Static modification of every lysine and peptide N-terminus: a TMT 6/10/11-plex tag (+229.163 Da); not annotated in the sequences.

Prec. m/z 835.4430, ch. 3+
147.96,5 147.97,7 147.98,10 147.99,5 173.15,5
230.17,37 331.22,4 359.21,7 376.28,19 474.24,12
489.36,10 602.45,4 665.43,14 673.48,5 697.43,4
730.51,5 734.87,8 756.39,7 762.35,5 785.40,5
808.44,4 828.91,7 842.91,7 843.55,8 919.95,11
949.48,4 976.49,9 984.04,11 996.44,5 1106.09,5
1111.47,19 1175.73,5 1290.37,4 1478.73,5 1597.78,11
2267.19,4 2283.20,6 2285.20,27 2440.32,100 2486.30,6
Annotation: 230.17 = intact tag, 331.22 = a1, 359.21 = b1, 376.28 = y1, 474.24 = b2, 489.36 = y2, 602.45 = y3, 665.43 = y8-CH4SO++, 673.48 = y4, 697.43 = y8++, 734.87 = b10++, 762.35 = b6, 842.91 = b12++, 843.55 = y6-CH4SO, 996.44 = b8, 1111.47 = b9, 1597.78 = b11
Peptide candidates: {"EDGSGSAYDKESM(+15.99)AIIK": "99%"}
Mods: oxidation on M13 | Chemical formula: C99[13C]12H181N22[15N]3O37S | Monoisotopic mass: 2503.3085 Da

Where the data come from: Sample source (organism): Canis lupus familiaris. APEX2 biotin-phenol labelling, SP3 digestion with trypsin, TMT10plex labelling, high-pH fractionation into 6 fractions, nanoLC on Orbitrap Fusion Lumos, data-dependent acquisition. Conditions of this sample: strain: MDCK-II. Protein cleavage by trypsin. Instrument used: Orbitrap Fusion Lumos.